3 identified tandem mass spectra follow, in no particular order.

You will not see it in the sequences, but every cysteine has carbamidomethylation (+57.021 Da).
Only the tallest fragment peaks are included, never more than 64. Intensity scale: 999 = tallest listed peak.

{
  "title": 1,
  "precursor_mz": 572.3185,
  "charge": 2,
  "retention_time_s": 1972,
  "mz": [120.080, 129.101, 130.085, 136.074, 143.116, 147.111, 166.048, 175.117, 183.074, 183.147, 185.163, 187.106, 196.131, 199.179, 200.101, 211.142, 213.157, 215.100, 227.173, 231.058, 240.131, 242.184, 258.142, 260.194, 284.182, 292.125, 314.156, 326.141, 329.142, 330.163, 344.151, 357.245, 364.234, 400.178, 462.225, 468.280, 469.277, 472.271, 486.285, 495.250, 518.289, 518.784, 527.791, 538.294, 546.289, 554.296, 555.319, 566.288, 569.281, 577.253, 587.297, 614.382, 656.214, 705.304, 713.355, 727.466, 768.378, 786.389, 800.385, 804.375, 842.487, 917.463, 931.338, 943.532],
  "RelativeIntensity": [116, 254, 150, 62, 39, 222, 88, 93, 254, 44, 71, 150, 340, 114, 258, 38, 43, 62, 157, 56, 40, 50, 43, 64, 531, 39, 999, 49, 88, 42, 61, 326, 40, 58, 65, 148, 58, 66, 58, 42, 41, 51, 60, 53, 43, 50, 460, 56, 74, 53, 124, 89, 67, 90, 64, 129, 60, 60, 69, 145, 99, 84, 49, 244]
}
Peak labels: 147.11 (y1) | 260.19 (y2) | 357.25 (y3) | 486.29 (y4) | 614.38 (y5) | 727.47 (y6) | 364.23 (y6^2) | 842.49 (y7) | 943.53 (y8) | 472.27 (y8^2) | 200.10 (b2) | 786.39 (b7) | 129.10 (y1-H2O) | 130.09 (y1-NH3) | 242.18 (y2-H2O) | 468.28 (y4-H2O) | 527.79 (y9-NH3^2) | 183.07 (b2-NH3) | 768.38 (b7-H2O) | 330.16 (int TDL)
Suggested sequence: AQTDLKEPLK with an M+1 precursor (probable)
PTMs: none | Calculated monoisotopic mass: 1141.6343 Da | Bond coverage: 8 of 9

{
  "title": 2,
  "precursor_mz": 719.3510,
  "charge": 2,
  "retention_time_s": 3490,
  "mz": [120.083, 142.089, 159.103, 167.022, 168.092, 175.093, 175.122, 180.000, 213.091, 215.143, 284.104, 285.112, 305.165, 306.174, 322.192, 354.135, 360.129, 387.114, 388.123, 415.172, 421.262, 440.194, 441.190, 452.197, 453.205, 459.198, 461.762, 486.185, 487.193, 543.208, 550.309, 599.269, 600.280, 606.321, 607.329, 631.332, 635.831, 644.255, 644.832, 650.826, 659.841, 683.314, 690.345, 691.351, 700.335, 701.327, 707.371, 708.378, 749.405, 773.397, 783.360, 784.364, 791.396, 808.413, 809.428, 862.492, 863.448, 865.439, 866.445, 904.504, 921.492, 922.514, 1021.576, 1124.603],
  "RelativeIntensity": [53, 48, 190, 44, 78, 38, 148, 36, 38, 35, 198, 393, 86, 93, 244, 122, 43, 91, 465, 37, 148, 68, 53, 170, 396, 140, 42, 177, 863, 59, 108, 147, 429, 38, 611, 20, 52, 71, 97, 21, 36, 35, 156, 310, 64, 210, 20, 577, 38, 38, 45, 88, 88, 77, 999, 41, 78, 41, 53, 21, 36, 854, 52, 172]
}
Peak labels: 175.12 (y1) | 322.19 (y2) | 421.26 (y3) | 550.31 (y4) | 607.33 (y5) | 708.38 (y6) | 809.43 (y7) | 922.51 (y8) | 461.76 (y8^2) | 1021.58 (y9) | 142.09 (b1) | 305.17 (y2-NH3) | 691.35 (y6-NH3) | 904.50 (y8-H2O) | 215.14 (int LT) | 120.08 (imm F)
Suggested sequence: (ac)-VDCVLTTGEVFR (probable)
PTMs: acetylation on the N-terminus | Calculated monoisotopic mass: 1436.6970 Da | Bond coverage: 10 of 11

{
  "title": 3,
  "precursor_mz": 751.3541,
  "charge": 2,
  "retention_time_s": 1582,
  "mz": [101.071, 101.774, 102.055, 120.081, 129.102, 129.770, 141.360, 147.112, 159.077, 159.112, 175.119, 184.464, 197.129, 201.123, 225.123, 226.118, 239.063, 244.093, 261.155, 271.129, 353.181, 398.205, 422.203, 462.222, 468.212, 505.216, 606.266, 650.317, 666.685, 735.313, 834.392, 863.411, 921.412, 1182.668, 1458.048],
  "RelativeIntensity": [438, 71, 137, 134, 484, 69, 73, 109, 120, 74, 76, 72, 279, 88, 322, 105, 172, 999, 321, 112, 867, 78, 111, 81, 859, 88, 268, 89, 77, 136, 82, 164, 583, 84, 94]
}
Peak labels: 147.11 (y1) | 261.16 (y2) | 606.27 (y5) | 735.31 (y6) | 834.39 (y7) | 921.41 (y8) | 225.12 (b2) | 353.18 (b3) | 468.21 (b4) | 129.10 (y1-H2O) | 650.32 (b6-H2O) | 197.13 (a2) | 201.12 (int IS) | 244.09 (int QD) | 101.07 (imm Q) | 102.06 (imm E)
Suggested sequence: (pyro)-QIQDISVETEDNK (confident)
PTMs: cyclisation to pyroglutamate on the N-terminus | Calculated monoisotopic mass: 1500.6944 Da | Bond coverage: 9 of 12

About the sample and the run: Species sampled: Homo sapiens. The method of fragmentation was HCD.